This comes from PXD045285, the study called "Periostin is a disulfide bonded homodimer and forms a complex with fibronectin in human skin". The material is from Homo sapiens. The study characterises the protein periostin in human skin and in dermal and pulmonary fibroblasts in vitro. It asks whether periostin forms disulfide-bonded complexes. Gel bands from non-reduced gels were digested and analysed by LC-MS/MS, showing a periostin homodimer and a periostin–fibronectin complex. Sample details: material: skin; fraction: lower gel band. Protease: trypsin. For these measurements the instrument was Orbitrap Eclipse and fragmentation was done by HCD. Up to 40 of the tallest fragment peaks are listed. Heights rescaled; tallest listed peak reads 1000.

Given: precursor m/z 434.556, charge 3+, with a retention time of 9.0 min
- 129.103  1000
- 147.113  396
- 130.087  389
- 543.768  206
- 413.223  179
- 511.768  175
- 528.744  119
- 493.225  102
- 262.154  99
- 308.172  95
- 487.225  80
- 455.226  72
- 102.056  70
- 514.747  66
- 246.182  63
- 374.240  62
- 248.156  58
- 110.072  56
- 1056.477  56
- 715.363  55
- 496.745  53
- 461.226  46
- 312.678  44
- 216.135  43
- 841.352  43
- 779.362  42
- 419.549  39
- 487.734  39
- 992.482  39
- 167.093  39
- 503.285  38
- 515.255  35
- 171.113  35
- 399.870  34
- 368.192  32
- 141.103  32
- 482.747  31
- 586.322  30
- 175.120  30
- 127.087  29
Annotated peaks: 102.06 imm E, 110.07 imm H, 129.10 y1-H2O, 130.09 y1-NH3, 147.11 y1, 171.11 AV internal, 216.14 b2, 246.18 y2, 262.15 b4++, 308.17 LH[Carbamidomethyl] internal, 374.24 y4, 413.22 prec-CH4SO+++, 455.23 y8-CH4SO++, 487.23 y8++, 493.23 b8++, 503.29 y5, 511.77 y9-CH4SO++, 528.74 b9++, 543.77 y9++, 586.32 y6-CH4SO, 715.36 y7-CH4SO, 779.36 y7, 992.48 b9-CH4SO, 1056.48 b9
Peptide candidates:
* SKLH[Carbamidomethyl]EM[Oxidation]EGAVK - highly likely, 90%
Chemical formula: C54H92N16O19S | Monoisotopic mass: 1300.6445 Da | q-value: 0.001 | Protein match: Myosin-11 (MYH11, P35749) | Residues: 1799-1809 | Precursor neutral mass: 1300.646 Da | Residues whose order the peaks leave open: S1-K2, E5-M6